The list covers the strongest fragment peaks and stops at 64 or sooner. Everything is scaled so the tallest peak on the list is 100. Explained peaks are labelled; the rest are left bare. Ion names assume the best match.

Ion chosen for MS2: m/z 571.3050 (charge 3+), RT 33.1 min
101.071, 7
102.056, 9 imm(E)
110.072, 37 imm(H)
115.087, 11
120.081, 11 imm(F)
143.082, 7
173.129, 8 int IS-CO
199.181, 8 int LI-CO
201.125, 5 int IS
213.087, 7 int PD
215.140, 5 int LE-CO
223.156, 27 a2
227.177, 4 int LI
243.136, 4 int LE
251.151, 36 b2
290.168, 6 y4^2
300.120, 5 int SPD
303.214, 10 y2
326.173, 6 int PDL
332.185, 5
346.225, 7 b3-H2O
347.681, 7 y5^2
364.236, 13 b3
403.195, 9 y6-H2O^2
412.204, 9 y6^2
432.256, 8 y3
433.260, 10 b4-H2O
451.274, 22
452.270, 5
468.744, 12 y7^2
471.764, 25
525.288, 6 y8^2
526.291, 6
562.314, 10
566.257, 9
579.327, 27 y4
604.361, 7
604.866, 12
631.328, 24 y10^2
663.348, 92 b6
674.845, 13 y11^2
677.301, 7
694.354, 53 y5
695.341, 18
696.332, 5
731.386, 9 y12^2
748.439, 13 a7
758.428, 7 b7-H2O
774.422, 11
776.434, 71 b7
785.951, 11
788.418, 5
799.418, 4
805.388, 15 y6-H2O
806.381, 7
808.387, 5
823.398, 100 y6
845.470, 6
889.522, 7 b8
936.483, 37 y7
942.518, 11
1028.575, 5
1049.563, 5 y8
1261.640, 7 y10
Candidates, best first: {"HLISPDLLEN(deam)FERK": "90%"}
Molecular formula: C77H122N20O24
Monoisotopic mass: 1710.8941 Da
Intensity explained: 77%
Bonds covered: 10 of 13
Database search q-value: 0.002
Source protein: Protein-arginine kinase (mcsB, A0A6N7IQW2)
Residues: 93-106
Residues the ladder does not order: H1-L2, P5-D6, R13-K14

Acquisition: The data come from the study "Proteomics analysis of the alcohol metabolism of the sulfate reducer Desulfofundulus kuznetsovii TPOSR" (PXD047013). The sample was prepared from Desulfofundulus sp. TPOSR. Experimental condition: strain: TPOSR (DSM 110707); genome: GCF_011393055.1; material: cells; treatment: lactate (20 mM) as electron donor; time: mid-exponential phase. For digestion, trypsin was used. MS2 spectra: HCD, acquired on Orbitrap Exploris 480.